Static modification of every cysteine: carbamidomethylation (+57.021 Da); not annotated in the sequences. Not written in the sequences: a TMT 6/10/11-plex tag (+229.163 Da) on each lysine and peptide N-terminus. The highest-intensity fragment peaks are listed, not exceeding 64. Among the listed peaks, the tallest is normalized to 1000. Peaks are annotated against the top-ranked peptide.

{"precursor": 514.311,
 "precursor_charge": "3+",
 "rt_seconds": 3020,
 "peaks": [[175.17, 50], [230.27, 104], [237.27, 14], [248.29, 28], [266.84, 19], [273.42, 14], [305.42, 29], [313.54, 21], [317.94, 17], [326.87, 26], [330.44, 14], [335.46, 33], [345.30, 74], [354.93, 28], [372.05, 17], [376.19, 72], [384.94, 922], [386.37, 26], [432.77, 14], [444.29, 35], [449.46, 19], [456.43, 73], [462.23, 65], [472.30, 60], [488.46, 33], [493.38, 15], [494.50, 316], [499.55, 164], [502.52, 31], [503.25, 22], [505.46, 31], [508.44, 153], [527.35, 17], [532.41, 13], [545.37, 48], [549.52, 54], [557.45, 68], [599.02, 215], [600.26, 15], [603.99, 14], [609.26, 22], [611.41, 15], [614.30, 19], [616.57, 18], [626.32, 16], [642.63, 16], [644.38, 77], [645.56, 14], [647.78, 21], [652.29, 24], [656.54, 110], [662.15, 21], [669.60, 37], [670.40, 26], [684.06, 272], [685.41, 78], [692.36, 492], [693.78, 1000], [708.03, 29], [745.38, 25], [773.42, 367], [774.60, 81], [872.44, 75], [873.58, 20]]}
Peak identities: 175.17 [y(1)] | 669.60 [y(3)] | 384.94 [y(4)^2+] | 549.52 [y(7)^2+] | 599.02 [y(8)^2+] | 345.30 [b(1)] | 444.29 [b(2)] | 545.37 [b(3)] | 644.38 [b(4)] | 773.42 [b(5)] | 872.44 [b(6)] | 505.46 [b(7)^2+] | 684.06 [b(8)^2+] | 508.44 [precursor-H2O^3+] | 645.56 [b(4) iso1] | 774.60 [b(5) iso1] | 873.58 [b(6) iso1]
First choice: DVTVEVHKR
Match confidence: 99%
PTMs: only the fixed ones; Monoisotopic mass: 1539.9139 Da; Explained intensity: 43%; Bond coverage: 8 of 8; From protein: Protein ARV (PAPYR_5407, A0ABQ8UI20); Protein positions: 428-436

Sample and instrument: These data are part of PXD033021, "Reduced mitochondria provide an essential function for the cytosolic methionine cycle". Source organism: Paratrimastix pyriformis. Sample conditions: material: cells; tmt channels: differential centrifugation subcellular fractions (LOPIT). The digesting enzyme was trypsin. The measurements used Orbitrap Fusion as the mass spectrometer and CID for fragmentation. Fragments were measured at unit resolution, so match them within 0.5 m/z.